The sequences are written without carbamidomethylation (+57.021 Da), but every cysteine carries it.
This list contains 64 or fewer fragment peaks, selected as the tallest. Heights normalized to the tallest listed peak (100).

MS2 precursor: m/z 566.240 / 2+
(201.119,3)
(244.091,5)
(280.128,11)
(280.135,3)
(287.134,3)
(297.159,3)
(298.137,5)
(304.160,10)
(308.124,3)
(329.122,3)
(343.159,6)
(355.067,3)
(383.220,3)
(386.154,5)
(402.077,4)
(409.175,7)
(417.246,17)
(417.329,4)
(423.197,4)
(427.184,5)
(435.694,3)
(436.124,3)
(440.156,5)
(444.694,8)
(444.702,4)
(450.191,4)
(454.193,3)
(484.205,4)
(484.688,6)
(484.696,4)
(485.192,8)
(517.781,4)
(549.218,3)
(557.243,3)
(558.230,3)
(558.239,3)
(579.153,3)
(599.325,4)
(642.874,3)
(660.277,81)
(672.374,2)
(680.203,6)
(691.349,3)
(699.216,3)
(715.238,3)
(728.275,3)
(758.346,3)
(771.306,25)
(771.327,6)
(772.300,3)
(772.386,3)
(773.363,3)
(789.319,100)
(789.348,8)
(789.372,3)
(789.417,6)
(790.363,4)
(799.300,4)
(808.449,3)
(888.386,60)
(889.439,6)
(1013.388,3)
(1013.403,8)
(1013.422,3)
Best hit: ENVEY[Phospho]IER
Chance of being right: 99%
PTMs: phosphorylation on Y5
Calculated monoisotopic mass: 1130.4645 Da
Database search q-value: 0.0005
Source protein: Zinc finger Ran-binding domain-containing protein 2 (ZRANB2, O95218)
Location: 110-117
Measured neutral mass: 1130.465 Da
Residues whose order the peaks leave open: E1-N2, E7-R8
Fragment annotation: 244.09 [b2], 287.13 [y2-NH3], 304.16 [y2], 343.16 [b3], 386.15 [y5-H2O(2+)], 417.25 [y3], 435.69 [y6-H2O(2+)], 444.69 [y6(2+)], 454.19 [b4-H2O], 557.24 [parent-H2O(2+)], 660.28 [y4], 715.24 [b5], 771.31 [y5-H2O], 772.30 [y5-NH3], 789.32 [y5], 888.39 [y6]

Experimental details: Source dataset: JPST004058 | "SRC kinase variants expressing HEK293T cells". The material is from Homo sapiens. Recorded for this sample: strain: HEK293T; material: cell lysate; extract: TiO2 phosphopeptide enrichment. The proteins underwent trypsin digestion.